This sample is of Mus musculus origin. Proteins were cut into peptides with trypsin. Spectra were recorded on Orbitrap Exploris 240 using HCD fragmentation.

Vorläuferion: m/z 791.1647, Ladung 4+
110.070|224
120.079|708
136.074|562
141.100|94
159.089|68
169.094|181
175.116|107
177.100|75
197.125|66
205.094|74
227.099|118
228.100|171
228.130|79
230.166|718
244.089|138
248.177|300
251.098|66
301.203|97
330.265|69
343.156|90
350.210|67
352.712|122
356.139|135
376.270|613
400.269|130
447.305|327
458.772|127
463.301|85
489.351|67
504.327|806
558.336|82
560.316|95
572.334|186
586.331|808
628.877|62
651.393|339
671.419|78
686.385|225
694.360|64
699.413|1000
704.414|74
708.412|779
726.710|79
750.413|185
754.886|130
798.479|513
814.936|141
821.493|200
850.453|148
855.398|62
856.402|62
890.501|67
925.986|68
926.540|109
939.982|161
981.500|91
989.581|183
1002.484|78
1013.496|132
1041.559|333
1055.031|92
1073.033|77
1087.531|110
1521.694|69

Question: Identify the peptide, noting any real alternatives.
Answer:
1. (+229.16)-AVGEIVQDYDSDK(+229.16)M(+15.99)FPALGFGAK(+229.16) (confident)

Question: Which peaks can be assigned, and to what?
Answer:
y1 376.270
y2 447.305
y3 504.327
y4 651.393
y5 708.412
y6 821.493
y8 989.581
b1 301.203
b2 400.269
b4 586.331
b5 699.413
b6 798.479
b7 926.540
b8 1041.559
b12 1521.694
b13^2 939.982
b14^2 1013.496
y9-NH3^2 560.316
a4 558.336
a5 671.419
int. PA-CO 141.100
int. PA 169.094
int. GF-CO 177.100
int. GF 205.094
int. VQ 228.130
int. QD 244.089
int. VQD 343.156
Imm-F 120.079
Imm-Y 136.074
intact tag 230.166

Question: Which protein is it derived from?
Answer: Copine-8 (Cpne8, Q9DC53), residues 359 to 381.

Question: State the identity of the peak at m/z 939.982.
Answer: Ion: b13^2. m/z: 939.982. Corresponds to the first 13 residues (AVGEIVQDYDSDK), charge 2+.

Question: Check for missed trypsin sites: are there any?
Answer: 1 missed: after K13.

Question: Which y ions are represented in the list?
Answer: y1, y2, y3, y4, y5, y6 and y8.